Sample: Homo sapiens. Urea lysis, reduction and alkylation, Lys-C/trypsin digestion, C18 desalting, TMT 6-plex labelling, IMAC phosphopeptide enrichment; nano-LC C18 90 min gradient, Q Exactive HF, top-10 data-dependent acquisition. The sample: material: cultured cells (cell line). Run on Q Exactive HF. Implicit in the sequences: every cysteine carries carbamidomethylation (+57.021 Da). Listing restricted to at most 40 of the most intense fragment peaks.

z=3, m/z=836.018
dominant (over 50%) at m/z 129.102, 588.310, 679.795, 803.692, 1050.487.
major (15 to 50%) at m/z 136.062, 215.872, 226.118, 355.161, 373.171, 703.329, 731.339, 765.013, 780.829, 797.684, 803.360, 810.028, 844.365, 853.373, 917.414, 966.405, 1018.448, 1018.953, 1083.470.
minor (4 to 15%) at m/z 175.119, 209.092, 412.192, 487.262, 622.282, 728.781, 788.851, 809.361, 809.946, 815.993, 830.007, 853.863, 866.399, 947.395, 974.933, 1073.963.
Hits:
1. DKESDKEDGRES[+79.9663]PSYDTPSQR [high]
Modified residues: phosphorylation on S12
Matched intensity: 72%
Backbone bonds with an ion: 10 of 20
Protein match: Sodium bicarbonate cotransporter 3 (SLC4A7, Q9Y6M7)
Protein's organism: Homo sapiens
Observed mass: 2505.032 Da
Residues whose order the peaks leave open: K2-E3, S4-D5, E7-D8, G9-S12, P13-S14, Y15-D16, P18-Q20
Marked peaks: {"y(1)": 175.119, "b(2)-H2O": 226.118, "b(3)-H2O": 355.161, "b(3)": 373.171, "y(4)": 487.262, "y(5)": 588.310, "b(12)-H3PO4++": 679.795, "b(6)": 703.329, "b(12)++": 728.781, "y(13)-H3PO4++": 731.339, "y(14)-H3PO4++": 788.851, "y(20)+++": 797.684, "parent-H3PO4+++": 803.360, "parent-H3PO4+++ isotope": 803.692, "parent-H2O+++": 830.007, "b(15)-H3PO4++": 853.373, "b(15)-H3PO4++ isotope": 853.863, "y(7)": 866.399, "y(16)-H3PO4++": 917.414, "b(8)": 947.395, "y(16)++": 966.405, "y(17)-H3PO4++": 974.933, "y(18)-H3PO4++": 1018.448, "y(18)-H3PO4++ isotope": 1018.953, "y(9)": 1050.487}